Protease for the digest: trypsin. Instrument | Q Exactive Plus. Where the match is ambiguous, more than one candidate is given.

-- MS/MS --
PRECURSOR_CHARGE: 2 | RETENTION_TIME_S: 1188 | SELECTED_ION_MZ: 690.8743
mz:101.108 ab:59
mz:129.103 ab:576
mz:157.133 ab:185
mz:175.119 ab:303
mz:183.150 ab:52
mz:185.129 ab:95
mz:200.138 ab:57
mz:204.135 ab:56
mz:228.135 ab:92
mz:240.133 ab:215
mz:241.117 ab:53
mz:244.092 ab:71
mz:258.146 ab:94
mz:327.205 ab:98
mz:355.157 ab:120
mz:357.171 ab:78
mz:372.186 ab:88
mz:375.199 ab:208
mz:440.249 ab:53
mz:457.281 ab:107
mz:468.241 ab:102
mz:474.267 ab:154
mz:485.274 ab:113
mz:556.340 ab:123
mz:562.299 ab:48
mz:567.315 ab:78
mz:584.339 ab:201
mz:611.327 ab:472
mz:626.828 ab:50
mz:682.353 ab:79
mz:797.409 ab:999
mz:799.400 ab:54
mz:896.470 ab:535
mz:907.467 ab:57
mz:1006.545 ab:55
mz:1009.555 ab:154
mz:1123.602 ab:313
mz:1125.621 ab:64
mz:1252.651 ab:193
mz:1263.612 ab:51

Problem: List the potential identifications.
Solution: KENLVWHVAER - confident

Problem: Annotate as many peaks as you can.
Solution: [(797.409, "y6"), (896.470, "y7"), (611.327, "y5"), (1123.602, "y9"), (175.119, "y1"), (240.133, "b2-H2O"), (375.199, "y3"), (584.339, "b5"), (1252.651, "y10"), (1009.555, "y8"), (474.267, "y4"), (355.157, "b3-NH3"), (485.274, "b4"), (468.241, "b4-NH3"), (327.205, "internal NLV"), (258.146, "b2"), (228.135, "internal NL"), (372.186, "b3"), (682.353, "precursor-NH3^2"), (567.315, "b5-NH3"), (244.092, "internal EN"), (101.108, "a1"), (907.467, "b7"), (200.138, "internal NL-CO"), (1006.545, "b8"), (241.117, "b2-NH3"), (626.828, "y10^2"), (562.299, "y9^2")]

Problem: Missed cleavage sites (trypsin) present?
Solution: 1, located after K1.